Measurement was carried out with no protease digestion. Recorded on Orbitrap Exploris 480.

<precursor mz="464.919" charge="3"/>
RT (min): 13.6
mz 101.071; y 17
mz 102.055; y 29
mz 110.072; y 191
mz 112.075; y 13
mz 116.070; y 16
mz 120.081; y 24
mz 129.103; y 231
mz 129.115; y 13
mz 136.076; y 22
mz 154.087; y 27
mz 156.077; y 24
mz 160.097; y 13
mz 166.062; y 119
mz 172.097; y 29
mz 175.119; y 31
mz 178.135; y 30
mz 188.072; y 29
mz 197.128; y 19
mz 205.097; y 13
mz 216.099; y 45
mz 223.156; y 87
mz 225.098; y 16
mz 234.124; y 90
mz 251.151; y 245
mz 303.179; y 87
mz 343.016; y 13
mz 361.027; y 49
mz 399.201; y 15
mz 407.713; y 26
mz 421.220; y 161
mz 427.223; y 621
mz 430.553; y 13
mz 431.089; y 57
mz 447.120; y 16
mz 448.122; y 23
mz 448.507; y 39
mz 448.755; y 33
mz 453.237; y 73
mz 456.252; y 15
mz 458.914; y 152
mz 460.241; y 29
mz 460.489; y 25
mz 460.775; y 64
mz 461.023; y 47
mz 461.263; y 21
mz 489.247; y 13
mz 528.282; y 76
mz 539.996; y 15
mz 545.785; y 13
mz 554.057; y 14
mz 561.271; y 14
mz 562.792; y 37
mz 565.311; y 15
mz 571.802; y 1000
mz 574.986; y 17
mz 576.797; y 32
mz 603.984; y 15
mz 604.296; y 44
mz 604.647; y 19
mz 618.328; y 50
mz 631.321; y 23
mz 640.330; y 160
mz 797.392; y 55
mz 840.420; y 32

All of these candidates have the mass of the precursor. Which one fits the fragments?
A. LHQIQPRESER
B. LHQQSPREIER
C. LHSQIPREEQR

Chosen: C (LHSQIPREEQR).

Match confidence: firm, 99%
Peak identities:
ion	m/z
immonium Q	101.07
immonium E	102.06
immonium H	110.07
immonium R	129.12
y1	175.12
int SQ	216.10
a2	223.16
int HS	225.10
b2	251.15
y2	303.18
y6-NH3^2	399.20
y6^2	407.71
y10^3	427.22
p-H2O^3	458.91
y8^2	528.28
b9^2	545.79
y9-H2O^2	562.79
y9^2	571.80
y10-H2O^2	631.32
y10^2	640.33
y6-NH3	797.39